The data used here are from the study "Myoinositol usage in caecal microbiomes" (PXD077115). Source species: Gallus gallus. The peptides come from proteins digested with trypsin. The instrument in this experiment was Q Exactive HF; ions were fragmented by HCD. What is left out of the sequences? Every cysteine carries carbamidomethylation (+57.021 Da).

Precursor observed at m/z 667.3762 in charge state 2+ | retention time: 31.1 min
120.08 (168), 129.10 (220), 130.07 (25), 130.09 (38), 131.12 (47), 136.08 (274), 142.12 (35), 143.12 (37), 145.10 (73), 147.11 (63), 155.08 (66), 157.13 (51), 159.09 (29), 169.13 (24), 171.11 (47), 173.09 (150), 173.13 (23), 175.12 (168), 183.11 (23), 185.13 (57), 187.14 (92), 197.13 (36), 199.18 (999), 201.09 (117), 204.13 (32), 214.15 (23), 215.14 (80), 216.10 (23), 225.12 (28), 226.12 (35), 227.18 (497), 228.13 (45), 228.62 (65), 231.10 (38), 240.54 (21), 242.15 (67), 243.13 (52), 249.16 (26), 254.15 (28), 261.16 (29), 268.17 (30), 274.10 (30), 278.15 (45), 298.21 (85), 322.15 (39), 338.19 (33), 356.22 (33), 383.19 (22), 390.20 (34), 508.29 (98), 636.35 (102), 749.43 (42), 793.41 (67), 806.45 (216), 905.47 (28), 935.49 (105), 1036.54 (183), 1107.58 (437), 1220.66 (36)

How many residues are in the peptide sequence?
12 amino acid residues.

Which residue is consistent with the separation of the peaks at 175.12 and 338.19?
The interval measures 163.07 and matches tyrosine (Y), residue mass 163.06.

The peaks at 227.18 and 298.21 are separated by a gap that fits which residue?
The gap is 71.03, which matches alanine (A), residue mass 71.04.

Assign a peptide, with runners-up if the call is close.
IIATEGIQGLYR [firm, 99%]

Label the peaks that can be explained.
[(136.08, "imm. Y"), (143.12, "internal-GI-CO"), (145.10, "internal-AT-CO"), (155.08, "internal-AT-H2O"), (157.13, "internal-IA-CO"), (171.11, "internal-GI"), (173.09, "internal-AT"), (175.12, "y1"), (185.13, "internal-IA"), (199.18, "a2"), (214.15, "internal-IQ-CO"), (227.18, "b2"), (231.10, "internal-TE"), (242.15, "internal-IQ"), (298.21, "b3"), (338.19, "y2"), (508.29, "y4"), (636.35, "y5"), (749.43, "y6"), (806.45, "y7"), (935.49, "y8"), (1036.54, "y9"), (1107.58, "y10"), (1220.66, "y11")]

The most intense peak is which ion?
m/z 199.18 is assigned as a2, that is, the first 2 residues (II), charge 1+, minus CO.